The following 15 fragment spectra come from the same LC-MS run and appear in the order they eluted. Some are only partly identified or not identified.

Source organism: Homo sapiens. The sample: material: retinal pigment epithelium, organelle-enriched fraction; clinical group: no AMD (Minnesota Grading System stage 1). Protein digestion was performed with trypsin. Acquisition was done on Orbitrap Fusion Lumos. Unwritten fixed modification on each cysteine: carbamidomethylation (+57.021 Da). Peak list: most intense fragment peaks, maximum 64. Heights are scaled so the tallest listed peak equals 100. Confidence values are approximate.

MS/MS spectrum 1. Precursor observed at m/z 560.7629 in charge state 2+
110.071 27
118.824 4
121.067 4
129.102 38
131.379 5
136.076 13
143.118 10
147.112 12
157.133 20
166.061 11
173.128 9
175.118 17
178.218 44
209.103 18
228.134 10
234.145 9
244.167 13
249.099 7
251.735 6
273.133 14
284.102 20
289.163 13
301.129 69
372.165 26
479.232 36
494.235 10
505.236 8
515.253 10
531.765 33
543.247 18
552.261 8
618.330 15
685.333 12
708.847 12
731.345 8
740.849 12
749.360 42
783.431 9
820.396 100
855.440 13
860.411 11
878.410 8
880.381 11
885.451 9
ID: YHAMISENR - very high, 99%
Calculated monoisotopic mass: 1119.5131 Da
Explained intensity: 48%
Organism: Homo sapiens
Ion assignments: {"820.396": "y_7", "301.129": "b_2", "749.360": "y_6", "479.232": "y_8^2", "110.071": "H immonium", "372.165": "b_3", "209.103": "internal-HA", "175.118": "y_1", "273.133": "a_2", "136.076": "Y immonium", "289.163": "y_2", "505.236": "y_4", "731.345": "y_6-18"}

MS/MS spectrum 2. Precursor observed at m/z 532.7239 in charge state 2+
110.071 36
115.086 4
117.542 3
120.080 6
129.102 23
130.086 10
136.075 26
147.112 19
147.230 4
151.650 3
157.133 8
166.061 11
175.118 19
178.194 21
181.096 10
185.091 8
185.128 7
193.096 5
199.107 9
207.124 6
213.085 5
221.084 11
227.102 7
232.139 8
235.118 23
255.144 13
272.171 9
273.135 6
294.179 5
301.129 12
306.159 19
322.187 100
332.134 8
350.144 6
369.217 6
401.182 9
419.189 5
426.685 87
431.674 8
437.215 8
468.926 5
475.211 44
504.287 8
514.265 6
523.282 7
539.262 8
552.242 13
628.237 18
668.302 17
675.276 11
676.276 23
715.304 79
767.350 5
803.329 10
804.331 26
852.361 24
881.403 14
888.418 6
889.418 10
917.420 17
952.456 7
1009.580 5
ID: DPHYDDFR - very high, 99%
Calculated monoisotopic mass: 1063.4359 Da
Explained intensity: 56%
Organism: Homo sapiens
Ion assignments: {"322.187": "y_2", "426.685": "y_6^2", "715.304": "y_5", "475.211": "y_7^2", "110.071": "H immonium", "136.075": "Y immonium", "852.361": "y_6", "235.118": "internal-PH", "175.118": "y_1", "628.237": "b_5", "552.242": "y_4", "301.129": "internal-HY", "437.215": "y_3", "185.091": "a_2", "332.134": "b_3-18", "350.144": "b_3", "120.080": "F immonium", "207.124": "internal-PH-28", "273.135": "internal-HY-28", "213.085": "b_2"}

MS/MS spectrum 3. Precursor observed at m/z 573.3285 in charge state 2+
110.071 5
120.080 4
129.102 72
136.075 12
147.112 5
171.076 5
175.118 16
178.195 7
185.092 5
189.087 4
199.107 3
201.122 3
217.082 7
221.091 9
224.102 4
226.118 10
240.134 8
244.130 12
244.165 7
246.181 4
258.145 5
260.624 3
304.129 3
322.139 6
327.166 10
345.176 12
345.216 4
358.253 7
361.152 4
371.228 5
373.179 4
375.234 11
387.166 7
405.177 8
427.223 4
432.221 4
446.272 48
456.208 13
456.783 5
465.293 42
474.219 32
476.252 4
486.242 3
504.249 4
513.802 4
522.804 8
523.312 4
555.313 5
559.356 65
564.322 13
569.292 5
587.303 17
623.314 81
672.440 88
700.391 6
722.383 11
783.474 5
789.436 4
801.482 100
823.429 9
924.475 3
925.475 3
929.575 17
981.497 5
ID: TDKELIATVR - very high, 99%
Calculated monoisotopic mass: 1144.6452 Da
Explained intensity: 62%
Organism: Homo sapiens
Ion assignments: {"801.482": "y_7", "672.440": "y_6", "559.356": "y_5", "446.272": "y_4", "465.293": "y_8^2", "474.219": "b_4", "929.575": "y_8", "587.303": "b_5", "175.118": "y_1", "564.322": "prec-18^2", "456.208": "b_4-18", "345.176": "b_3", "244.130": "internal-DK", "375.234": "y_3", "327.166": "b_3-18", "522.804": "y_9^2", "240.134": "internal-KE-18", "217.082": "b_2", "700.391": "b_6", "783.474": "y_7-18", "456.783": "y_8-17^2", "569.292": "b_5-18", "371.228": "internal-KEL", "258.145": "internal-KE", "513.802": "y_9-18^2", "189.087": "a_2", "201.122": "internal-TV"}

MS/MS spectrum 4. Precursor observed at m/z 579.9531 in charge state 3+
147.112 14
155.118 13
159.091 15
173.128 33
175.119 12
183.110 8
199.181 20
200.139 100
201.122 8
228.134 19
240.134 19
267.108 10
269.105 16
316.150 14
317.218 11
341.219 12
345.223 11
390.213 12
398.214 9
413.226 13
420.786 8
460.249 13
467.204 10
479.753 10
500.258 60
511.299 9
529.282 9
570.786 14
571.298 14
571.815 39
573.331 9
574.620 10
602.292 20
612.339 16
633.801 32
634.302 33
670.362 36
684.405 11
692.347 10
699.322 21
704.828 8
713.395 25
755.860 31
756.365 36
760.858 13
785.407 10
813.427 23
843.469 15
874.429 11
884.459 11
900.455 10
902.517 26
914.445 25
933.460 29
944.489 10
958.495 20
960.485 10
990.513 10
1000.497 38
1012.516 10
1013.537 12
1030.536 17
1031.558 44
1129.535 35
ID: NIIMHEGSWGISHTR - very high, 99%
Calculated monoisotopic mass: 1736.8417 Da
Explained intensity: 40%
Organism: Homo sapiens
Ion assignments: {"200.139": "a_2", "500.258": "y_4", "1000.497": "y_9", "756.365": "y_13^2 13C", "670.362": "y_6", "1129.535": "y_10", "634.302": "y_11^2 13C", "633.801": "y_11^2", "755.860": "y_13^2", "699.322": "y_12^2", "228.134": "b_2", "159.091": "W immonium", "413.226": "y_3", "175.119": "y_1", "341.219": "b_3"}
Likely interfering peptide: TVDLKPDWGK [z=2] - y_1 147.112, b_2 201.122, b_3 316.150, y_3 390.213, y_5 602.292, y_7 843.469, y_8 958.495

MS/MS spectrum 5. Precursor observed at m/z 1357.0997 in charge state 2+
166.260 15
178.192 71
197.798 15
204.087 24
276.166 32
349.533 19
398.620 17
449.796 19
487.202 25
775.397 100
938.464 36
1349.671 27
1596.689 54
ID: EIEDLSQSQSPESETDYPVSTDTR - low, 60% / none of these - low, 40%
Ion assignments: {"775.397": "y_7", "1596.689": "y_14", "938.464": "y_8", "276.166": "y_2", "487.202": "b_4"}

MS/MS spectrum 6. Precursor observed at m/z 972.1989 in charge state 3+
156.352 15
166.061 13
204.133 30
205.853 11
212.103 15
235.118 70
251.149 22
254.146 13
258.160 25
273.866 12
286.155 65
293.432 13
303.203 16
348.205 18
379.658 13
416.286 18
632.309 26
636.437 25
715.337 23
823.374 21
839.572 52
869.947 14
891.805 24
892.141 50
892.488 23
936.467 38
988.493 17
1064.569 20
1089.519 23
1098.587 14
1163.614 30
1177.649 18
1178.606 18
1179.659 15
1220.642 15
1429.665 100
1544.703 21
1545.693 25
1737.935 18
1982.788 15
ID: IKPHLMSQELPEDWDKQPVKVLVGK - high, 90%
Calculated monoisotopic mass: 2913.5786 Da
Explained intensity: 27%
Organism: Homo sapiens
Ion assignments: {"839.572": "y_8", "892.141": "y_23^3 13C", "1163.614": "y_20^2", "204.133": "y_2", "891.805": "y_23^3", "1064.569": "b_9", "1737.935": "y_15", "1177.649": "b_10", "416.286": "y_4", "303.203": "y_3"}

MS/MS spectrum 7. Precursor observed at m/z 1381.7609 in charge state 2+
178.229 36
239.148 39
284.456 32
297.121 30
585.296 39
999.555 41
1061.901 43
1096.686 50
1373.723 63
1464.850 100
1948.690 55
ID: AAQKADVLTTGAGNPVGDKLNVITVGPR - low, 60% / none of these - low, 40%
Ion assignments: {"1464.850": "y_14", "1096.686": "y_10", "999.555": "b_10", "585.296": "b_6"}

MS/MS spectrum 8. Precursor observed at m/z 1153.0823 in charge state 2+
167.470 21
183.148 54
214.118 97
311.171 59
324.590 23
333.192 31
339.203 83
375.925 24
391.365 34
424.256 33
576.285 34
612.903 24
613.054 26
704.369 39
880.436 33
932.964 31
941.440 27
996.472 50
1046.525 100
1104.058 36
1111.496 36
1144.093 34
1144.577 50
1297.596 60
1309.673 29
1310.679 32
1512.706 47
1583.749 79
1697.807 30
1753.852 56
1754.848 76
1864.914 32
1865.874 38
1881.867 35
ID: VNPIQGLASKWDYEKNEWK - very high, 99%
Calculated monoisotopic mass: 2304.1539 Da
Explained intensity: 69%
Organism: Homo sapiens
Ion assignments: {"1046.525": "y_17^2", "214.118": "b_2", "339.203": "internal-PIQ", "1583.749": "y_12", "1754.848": "y_14 13C", "1297.596": "y_9", "311.171": "b_3", "1753.852": "y_14", "996.472": "y_7", "1144.577": "prec-17^2", "1512.706": "y_11", "704.369": "y_5", "1111.496": "y_8", "1144.093": "prec-18^2", "576.285": "y_4", "424.256": "b_4", "1310.679": "b_12 13C", "333.192": "y_2", "1309.673": "b_12"}

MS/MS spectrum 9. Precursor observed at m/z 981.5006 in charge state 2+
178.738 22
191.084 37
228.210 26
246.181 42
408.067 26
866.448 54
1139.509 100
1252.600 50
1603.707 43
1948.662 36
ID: NYFRSQIDDLYSTIKV - high, 90%
Calculated monoisotopic mass: 1960.9894 Da
Explained intensity: 54%
Organism: Homo sapiens
Ion assignments: {"1139.509": "b_9", "1252.600": "b_10", "1603.707": "b_13", "246.181": "y_2"}

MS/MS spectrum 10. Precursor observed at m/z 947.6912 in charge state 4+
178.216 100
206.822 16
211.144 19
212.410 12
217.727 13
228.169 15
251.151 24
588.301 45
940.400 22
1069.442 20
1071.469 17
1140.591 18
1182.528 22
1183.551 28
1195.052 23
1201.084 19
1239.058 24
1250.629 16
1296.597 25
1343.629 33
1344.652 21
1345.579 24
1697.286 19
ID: APSEEDSLSSVPISPYKDEPWKYLESEEYQER - low, 60% / none of these - low, 40%
Ion assignments: {"1343.629": "y_21^2", "1345.579": "y_10", "1195.052": "y_18^2", "1182.528": "y_9", "940.400": "y_7", "1069.442": "y_8"}

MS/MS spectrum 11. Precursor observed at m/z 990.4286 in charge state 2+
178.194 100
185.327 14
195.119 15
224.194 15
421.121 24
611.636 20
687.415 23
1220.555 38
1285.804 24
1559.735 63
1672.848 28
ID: MECPEIDCEEGWALLK - low, 60% / none of these - low, 40%
Ion assignments: {"1559.735": "y_13", "1220.555": "y_10", "421.121": "b_3", "687.415": "y_6"}

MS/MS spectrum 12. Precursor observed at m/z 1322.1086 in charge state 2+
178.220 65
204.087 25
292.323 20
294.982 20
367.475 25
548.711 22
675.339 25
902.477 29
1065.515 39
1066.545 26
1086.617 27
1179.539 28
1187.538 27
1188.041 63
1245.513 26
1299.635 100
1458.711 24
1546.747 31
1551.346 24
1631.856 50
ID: TPAPAEGQCADFVSFYGGLAETAQR - high, 90%
Calculated monoisotopic mass: 2642.2071 Da
Explained intensity: 44%
Organism: Homo sapiens
Ion assignments: {"1299.635": "y_12", "1188.041": "y_22^2 13C", "1065.515": "y_10", "902.477": "y_9", "1187.538": "y_22^2", "1245.513": "b_12", "675.339": "y_6"}

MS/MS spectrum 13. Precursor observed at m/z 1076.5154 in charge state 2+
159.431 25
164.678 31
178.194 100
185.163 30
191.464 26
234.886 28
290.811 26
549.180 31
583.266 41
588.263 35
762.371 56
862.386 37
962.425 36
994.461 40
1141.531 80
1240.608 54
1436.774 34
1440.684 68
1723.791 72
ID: VISEPGEAEVFMTPEDFVR - high, 90%
Calculated monoisotopic mass: 2151.0194 Da
Explained intensity: 56%
Organism: Homo sapiens
Ion assignments: {"1141.531": "y_9", "1723.791": "y_15", "1440.684": "y_12", "762.371": "y_6", "1240.608": "y_10", "583.266": "internal-PGEAEV", "994.461": "y_8", "588.263": "internal-PEDFV", "185.163": "a_2"}

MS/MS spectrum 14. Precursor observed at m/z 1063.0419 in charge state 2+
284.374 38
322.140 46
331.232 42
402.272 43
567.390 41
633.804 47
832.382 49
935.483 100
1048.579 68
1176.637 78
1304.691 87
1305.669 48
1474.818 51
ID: VTYGTEGLQQLQEFEAAIK - high, 90%
Calculated monoisotopic mass: 2124.0739 Da
Explained intensity: 70%
Organism: Homo sapiens
Ion assignments: {"935.483": "y_8", "1304.691": "y_11", "1176.637": "y_10", "1048.579": "y_9", "1474.818": "y_13", "322.140": "internal-TYG", "402.272": "y_4", "331.232": "y_3"}

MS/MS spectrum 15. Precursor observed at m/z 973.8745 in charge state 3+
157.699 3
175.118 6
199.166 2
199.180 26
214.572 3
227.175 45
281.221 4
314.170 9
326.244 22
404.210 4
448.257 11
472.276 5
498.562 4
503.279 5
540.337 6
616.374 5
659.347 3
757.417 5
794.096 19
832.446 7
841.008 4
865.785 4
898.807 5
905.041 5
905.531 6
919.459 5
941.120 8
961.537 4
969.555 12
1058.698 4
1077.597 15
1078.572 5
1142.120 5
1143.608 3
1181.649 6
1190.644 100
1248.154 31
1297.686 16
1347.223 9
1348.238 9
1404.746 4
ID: LLVVDPETDEQLQKLGVQVREELLR - high, 90%
Calculated monoisotopic mass: 2918.6077 Da
Explained intensity: 70%
Organism: Homo sapiens
Ion assignments: {"1190.644": "y_20^2", "227.175": "b_2", "1248.154": "y_21^2", "199.180": "a_2", "326.244": "b_3", "1297.686": "y_22^2", "1077.597": "y_18^2", "969.555": "y_16^2", "314.170": "internal-VVD", "1347.223": "y_23^2", "175.118": "y_1", "1181.649": "y_10-17", "540.337": "b_5", "905.041": "y_15^2", "1142.120": "y_19^2", "841.008": "y_14^2"}